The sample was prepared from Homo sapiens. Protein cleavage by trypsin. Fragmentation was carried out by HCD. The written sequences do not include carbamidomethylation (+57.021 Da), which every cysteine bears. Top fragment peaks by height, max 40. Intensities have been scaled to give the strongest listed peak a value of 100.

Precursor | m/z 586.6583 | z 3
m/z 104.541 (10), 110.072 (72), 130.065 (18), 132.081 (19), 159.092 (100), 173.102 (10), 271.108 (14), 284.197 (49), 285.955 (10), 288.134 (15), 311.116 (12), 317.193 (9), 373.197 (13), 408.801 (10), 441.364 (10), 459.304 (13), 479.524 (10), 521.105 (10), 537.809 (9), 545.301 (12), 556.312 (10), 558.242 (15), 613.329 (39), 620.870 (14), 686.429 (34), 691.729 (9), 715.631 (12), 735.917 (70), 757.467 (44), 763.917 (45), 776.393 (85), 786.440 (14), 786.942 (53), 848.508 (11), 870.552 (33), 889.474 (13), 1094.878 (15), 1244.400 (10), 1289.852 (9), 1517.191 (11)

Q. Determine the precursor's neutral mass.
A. 1756.953 Da, from (m/z − 1.00728) × 3.

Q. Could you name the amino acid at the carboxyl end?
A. Lysine, K.

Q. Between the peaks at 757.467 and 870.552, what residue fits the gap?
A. The difference is 113.085, which corresponds to leucine or isoleucine (L/I), residue mass 113.084.

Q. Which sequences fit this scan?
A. WTTEEQLLAVQGVRK
Posterior probability: 0.99

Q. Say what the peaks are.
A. 159.09 (immonium W), 284.20 (int LAV), 288.13 (b2), 459.30 (y4), 620.87 (y11++), 686.43 (y6), 735.92 (y13++), 757.47 (y7), 786.44 (y14++), 870.55 (y8)

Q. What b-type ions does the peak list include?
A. b2.

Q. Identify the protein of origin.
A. REST corepressor 3 (RCOR3, Q9P2K3), residues 290 to 304.

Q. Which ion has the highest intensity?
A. At m/z 159.092 the ion is immonium W, which denotes the immonium ion of tryptophan.

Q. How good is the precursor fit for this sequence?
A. m/z calculated: 586.6563. Resulting error: +3.3 ppm.